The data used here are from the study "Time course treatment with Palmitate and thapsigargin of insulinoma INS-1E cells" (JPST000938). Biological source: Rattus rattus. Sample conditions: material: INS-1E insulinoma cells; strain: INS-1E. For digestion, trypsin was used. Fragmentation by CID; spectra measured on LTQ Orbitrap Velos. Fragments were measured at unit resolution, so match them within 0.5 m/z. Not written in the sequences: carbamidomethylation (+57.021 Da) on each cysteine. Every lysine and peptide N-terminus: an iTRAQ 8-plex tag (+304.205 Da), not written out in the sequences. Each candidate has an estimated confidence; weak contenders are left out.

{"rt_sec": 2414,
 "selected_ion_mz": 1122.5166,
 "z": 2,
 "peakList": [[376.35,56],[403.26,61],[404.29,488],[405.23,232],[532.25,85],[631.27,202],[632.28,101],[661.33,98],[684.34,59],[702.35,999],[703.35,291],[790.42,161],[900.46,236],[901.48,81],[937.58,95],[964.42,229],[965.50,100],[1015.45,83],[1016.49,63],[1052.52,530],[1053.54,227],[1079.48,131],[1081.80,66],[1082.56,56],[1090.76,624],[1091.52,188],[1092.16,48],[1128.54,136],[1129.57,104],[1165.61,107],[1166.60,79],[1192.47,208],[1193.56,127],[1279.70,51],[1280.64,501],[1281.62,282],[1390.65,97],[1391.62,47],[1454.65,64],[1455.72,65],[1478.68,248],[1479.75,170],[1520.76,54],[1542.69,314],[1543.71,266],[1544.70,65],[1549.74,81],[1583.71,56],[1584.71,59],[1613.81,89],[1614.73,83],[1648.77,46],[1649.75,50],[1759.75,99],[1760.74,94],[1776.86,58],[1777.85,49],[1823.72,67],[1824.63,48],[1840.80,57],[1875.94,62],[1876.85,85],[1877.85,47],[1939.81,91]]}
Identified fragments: y3 (405.23) | y5 (631.27) | y6 (702.35) | y8 (964.42) | y9 (1079.48) | y10 (1192.47) | y12 (1454.65) | y13 (1583.71) | y15 (1840.80) | b1 (404.29) | b2 (532.25) | b3 (661.33) | b4 (790.42) | b5 (937.58) | b6 (1052.52) | b7 (1165.61) | b8 (1280.64) | b10 (1542.69) | b11 (1613.81) | y6-H2O (684.34) | y15-NH3 (1823.72) | a1 (376.35) | y5 13C (632.28) | y6 13C (703.35) | y8 13C (965.50) | b6 13C (1053.54) | b7 13C (1166.60) | y10 13C (1193.56) | b8 13C (1281.62) | y12 13C (1455.72) | b10 13C (1543.71) | y13 13C (1584.71) | b11 13C (1614.73) | y15-NH3 13C (1824.63)
Suggested sequence: VQEEFDIDM[Oxidation]DAPETER (confidence 99%)
Theoretical neutral mass: 2243.0207 Da; Bonds covered: 11 of 15; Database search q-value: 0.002; Observed mass: 2243.019 Da